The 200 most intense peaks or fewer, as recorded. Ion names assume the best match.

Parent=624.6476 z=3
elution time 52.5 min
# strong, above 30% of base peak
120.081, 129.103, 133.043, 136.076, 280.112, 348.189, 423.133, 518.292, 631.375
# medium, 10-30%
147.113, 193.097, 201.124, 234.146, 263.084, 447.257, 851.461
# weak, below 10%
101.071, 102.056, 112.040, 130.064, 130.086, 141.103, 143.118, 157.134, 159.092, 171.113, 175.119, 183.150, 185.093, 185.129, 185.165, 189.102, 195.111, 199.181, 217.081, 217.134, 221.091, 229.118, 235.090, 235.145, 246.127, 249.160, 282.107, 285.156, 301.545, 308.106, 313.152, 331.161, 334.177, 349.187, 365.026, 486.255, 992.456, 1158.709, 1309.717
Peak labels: Imm-E (102.056), Imm-F (120.081), y1-H2O (129.103), y1-NH3 (130.086), a1 (133.043), Imm-Y (136.076), internal-AV-CO (143.118), y1 (147.113), internal-LA-CO (157.134), internal-AV (171.113), internal-LA (185.129), internal-GY-CO (193.097), internal-DI-CO (201.124), internal-GY (221.091), internal-DI (229.118), y2 (234.146), a2 (280.112), internal-AVN (285.156), b2 (308.106), y3-NH3 (331.161), internal-GYL (334.177), y3 (348.189), b3 (423.133), y4 (447.257), internal-DIKE (486.255), y5 (518.292), y6 (631.375), y8 (851.461)
Best match: C(+57.02)FDIKEEVGYLAVNSK
Confidence: very high
Formula: C83H130N20O27S
Calculated monoisotopic mass: 1870.9135 Da
Mass error: +4.0 ppm
Share of listed intensity explained: 81%
Bonds covered: 9 of 15
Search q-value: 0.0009
Neutral mass: 1870.921 Da
Order not shown by the fragments: C1-F2, I4-V8, G9-Y10

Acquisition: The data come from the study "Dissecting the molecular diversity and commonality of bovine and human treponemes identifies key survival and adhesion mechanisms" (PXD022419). The sample: organism: Treponema pedis; material: cell pellet. Digest: trypsin. The instrument in this experiment was Q Exactive.